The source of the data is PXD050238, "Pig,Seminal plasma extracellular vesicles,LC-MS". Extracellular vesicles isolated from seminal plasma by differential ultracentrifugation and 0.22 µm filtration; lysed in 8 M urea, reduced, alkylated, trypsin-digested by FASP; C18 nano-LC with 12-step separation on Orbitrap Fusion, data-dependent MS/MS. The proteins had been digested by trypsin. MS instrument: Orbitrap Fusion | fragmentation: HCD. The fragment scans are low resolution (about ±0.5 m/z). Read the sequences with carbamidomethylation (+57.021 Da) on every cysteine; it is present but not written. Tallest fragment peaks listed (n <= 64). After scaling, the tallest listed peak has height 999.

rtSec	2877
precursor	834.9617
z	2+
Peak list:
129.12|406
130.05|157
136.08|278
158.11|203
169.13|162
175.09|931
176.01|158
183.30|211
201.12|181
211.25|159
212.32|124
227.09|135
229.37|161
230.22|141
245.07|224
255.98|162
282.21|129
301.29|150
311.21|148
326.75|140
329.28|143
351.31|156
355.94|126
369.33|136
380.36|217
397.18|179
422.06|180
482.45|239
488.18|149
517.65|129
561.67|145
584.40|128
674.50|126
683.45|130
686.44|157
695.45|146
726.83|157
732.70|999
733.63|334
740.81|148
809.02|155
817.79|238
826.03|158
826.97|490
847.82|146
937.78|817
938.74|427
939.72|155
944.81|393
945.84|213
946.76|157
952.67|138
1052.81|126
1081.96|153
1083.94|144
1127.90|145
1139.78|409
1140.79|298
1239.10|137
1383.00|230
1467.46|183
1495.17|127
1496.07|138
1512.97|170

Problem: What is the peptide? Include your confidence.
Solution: IPASLSRPDLLAMER
Match confidence: 99%

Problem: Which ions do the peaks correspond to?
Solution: 175.09 y1+, 732.70 y6+, 847.82 y7+, 944.81 y8+, 211.25 b2+, 282.21 b3+, 369.33 b4+, 482.45 b5+, 937.78 b9+, 1495.17 b14+, 351.31 b4-H2O+, 183.30 a2+, 826.03 prec-H2O++, 733.63 y6+ M+1, 938.74 b9+ M+1, 945.84 y8+ M+1, 1496.07 b14+ M+1

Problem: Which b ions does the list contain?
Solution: b2, b3, b4, b5, b9 and b14.

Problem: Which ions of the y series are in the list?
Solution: y1, y6, y7 and y8.

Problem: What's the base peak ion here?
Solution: The peak at m/z 732.70 is y6+: the last 6 residues (LLAMER), charge 1+.

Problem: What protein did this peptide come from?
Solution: Granulin (A0A8D1EKT2), residues 415 to 429; the same sequence is also encoded elsewhere (other genes: 17).